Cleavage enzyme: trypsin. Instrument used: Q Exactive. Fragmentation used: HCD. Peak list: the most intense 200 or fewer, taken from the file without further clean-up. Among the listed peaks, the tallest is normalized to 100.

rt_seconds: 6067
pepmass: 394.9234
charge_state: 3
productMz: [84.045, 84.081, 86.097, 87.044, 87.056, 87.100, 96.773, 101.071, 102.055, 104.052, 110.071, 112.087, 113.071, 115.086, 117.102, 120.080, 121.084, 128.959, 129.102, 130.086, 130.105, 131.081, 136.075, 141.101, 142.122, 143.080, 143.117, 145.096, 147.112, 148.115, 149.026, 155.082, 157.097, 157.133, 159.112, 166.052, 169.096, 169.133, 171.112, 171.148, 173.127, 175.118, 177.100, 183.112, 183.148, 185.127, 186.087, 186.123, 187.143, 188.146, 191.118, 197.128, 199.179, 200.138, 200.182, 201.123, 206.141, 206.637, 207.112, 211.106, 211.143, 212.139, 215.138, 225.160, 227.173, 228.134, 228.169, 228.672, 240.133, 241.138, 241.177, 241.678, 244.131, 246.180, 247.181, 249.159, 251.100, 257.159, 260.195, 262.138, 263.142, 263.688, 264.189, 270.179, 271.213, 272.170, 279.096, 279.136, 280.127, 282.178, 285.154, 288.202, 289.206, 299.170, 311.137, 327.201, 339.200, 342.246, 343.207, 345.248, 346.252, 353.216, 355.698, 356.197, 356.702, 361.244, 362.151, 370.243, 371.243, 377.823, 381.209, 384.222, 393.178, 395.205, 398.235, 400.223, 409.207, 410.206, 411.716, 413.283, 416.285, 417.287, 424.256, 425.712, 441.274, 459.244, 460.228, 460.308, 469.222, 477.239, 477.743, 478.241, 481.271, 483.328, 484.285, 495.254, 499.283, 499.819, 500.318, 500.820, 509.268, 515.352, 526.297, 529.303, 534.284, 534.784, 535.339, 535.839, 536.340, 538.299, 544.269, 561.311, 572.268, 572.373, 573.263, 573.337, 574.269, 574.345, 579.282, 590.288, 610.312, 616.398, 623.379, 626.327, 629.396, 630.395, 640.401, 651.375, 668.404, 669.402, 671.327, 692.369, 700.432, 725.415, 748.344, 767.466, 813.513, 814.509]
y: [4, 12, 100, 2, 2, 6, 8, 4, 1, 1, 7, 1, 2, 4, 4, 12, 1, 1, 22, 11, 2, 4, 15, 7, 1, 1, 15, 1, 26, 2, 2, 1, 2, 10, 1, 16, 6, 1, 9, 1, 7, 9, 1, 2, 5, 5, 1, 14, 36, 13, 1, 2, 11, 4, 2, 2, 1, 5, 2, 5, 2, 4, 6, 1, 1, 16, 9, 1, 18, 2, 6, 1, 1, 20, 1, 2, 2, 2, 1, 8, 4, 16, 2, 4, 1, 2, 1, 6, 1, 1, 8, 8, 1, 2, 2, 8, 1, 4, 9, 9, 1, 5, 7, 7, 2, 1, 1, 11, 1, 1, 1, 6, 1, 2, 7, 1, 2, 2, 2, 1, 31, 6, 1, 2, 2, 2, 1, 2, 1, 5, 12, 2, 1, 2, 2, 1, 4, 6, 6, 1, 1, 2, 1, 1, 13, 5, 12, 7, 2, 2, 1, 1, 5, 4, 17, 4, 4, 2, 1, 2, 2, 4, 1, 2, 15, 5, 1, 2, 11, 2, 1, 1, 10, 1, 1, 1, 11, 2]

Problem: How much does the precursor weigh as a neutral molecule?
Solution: Neutral mass = 3 × (m/z − 1.00728) = 1181.748 Da.

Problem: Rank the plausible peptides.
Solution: LAK(+57.02)LAGGVAVVK (0.85)

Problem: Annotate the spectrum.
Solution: 84.081 = imm(K-17), 86.097 = imm(L/I), 87.100 = imm(L/I) 13C, 129.102 = y1-18, 130.086 = y1-17, 130.105 = y1-18 13C, 147.112 = y1, 148.115 = y1 13C, 157.133 = a2, 173.127 = y3^2, 185.127 = b2, 186.087 = internal AGG, 228.134 = internal GVA, 228.169 = y2-18, 246.180 = y2, 247.181 = y2 13C, 270.179 = internal VAV, 285.154 = internal AGGV, 299.170 = internal LAGG, 327.201 = internal GVAV, 342.246 = a3, 345.248 = y3, 346.252 = y3 13C, 353.216 = b3-17, 370.243 = b3, 371.243 = b3 13C, 416.285 = y4, 417.287 = y4 13C, 483.328 = b4, 499.819 = y10^2, 500.318 = y10^2 13C, 500.820 = y10^2 13C2, 515.352 = y5, 535.339 = y11^2, 535.839 = y11^2 13C, 536.340 = y11^2 13C2, 572.373 = y6, 629.396 = y7, 630.395 = y7 13C, 651.375 = b7-17, 668.404 = b7, 669.402 = b7 13C, 700.432 = y8, 767.466 = b8, 813.513 = y9, 814.509 = y9 13C

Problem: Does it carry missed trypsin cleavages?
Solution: None.